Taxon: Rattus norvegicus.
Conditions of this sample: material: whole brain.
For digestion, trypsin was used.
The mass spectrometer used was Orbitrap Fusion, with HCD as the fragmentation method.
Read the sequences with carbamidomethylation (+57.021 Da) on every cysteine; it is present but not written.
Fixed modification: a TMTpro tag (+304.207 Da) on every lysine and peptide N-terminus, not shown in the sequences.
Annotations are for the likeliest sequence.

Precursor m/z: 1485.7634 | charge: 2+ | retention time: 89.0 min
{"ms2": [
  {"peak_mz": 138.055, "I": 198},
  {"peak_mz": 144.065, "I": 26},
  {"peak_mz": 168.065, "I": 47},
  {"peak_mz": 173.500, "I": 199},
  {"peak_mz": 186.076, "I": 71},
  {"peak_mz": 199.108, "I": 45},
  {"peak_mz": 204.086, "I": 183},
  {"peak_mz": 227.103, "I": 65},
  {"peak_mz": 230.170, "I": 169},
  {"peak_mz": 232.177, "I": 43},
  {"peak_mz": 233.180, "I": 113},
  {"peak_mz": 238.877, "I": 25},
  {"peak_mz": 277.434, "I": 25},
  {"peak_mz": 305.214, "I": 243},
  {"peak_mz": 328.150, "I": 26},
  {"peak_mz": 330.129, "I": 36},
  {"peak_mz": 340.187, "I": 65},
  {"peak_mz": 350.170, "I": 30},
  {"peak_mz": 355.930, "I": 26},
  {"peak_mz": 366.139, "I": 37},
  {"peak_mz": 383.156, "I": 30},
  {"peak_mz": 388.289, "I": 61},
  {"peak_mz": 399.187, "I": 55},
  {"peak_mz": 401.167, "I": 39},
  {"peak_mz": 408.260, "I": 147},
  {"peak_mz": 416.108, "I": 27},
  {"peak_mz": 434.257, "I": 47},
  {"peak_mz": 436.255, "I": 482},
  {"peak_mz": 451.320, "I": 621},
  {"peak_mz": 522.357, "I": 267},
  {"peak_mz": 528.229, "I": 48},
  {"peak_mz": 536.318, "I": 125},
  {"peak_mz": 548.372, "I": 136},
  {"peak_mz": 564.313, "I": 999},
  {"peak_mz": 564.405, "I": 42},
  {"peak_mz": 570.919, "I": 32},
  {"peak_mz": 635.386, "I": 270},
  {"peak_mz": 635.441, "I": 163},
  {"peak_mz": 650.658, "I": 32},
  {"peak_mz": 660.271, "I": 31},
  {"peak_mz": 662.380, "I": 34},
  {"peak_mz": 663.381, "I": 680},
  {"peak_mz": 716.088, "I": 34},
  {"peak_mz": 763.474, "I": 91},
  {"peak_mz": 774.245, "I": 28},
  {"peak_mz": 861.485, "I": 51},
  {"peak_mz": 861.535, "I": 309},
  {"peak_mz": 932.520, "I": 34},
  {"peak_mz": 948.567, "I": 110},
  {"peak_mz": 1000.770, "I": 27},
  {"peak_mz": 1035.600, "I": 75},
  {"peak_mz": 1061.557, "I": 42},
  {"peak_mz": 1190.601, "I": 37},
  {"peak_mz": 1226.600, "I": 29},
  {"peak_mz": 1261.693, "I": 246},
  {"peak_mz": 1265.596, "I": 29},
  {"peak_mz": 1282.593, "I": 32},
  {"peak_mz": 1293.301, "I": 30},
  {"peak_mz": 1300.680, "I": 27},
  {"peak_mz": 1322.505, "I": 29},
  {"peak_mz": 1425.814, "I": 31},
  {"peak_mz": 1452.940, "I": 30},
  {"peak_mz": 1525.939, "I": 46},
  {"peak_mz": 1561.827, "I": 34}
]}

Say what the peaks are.
199.108 -> int(PT), 227.103 -> int(PE), 305.214 -> intact tag, 328.150 -> int(TPE), 330.129 -> int(AEE), 340.187 -> int(PEL), 399.187 -> int(PTAE), 401.167 -> int(PESS), 408.260 -> a1, 436.255 -> b1, 451.320 -> y1, 522.357 -> y2, 528.229 -> int(PTAEE), 536.318 -> a2, 564.313 -> b2, 635.386 -> a3, 635.441 -> y3, 663.381 -> b3, 861.485 -> b5, 861.535 -> y5, 932.520 -> b6, 948.567 -> y6, 1035.600 -> y7, 1061.557 -> b7, 1190.601 -> b8, 1261.693 -> y9

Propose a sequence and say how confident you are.
MQVPTAEEMSSLTPESSPELAK
How sure: 99%

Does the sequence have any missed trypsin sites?
Zero missed sites.